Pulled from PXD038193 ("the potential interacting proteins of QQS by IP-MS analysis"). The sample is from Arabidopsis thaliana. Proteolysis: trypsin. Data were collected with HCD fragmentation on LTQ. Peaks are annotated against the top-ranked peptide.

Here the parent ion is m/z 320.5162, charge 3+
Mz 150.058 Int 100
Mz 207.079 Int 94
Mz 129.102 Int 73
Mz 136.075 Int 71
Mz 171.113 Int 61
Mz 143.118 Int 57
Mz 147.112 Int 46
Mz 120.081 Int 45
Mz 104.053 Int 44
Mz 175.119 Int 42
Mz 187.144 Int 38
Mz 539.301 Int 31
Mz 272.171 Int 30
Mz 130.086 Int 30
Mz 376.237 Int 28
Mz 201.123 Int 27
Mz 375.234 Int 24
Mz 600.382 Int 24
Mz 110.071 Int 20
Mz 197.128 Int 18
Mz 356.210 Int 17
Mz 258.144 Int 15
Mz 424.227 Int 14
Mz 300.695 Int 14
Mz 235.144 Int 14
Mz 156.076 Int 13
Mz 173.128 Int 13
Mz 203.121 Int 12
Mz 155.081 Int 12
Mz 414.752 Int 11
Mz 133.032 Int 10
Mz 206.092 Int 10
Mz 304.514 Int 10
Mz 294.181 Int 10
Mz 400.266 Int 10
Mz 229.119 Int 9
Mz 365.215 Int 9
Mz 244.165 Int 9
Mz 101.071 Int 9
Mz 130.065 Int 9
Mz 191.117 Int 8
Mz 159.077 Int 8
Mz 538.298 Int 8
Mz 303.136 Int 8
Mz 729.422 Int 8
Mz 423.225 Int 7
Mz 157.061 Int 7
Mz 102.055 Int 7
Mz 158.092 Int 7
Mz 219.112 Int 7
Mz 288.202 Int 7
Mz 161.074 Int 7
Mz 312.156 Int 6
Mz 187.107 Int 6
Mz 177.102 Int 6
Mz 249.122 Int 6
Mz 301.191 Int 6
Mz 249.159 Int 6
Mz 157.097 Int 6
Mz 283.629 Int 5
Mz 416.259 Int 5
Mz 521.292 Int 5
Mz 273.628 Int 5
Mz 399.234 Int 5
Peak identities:
104.053  imm M
175.119  y(1)
272.171  y(2)
600.382  y(5)
356.210  y(6)-H2O++
300.695  y(5)++
203.121  a(2)
414.752  y(7)++
400.266  y(3)
365.215  y(6)++
729.422  y(6)
102.055  imm E
158.092  y(1)-NH3
Rank 1: MVESLKPR, 99%
PTMs: none | Chemical formula: C41H74N12O12S | Calculated monoisotopic mass: 958.5270 Da | Precursor error: -0.2 ppm | Matched intensity: 18% | Organism: Arabidopsis thaliana | Order taken from the database: S4-L5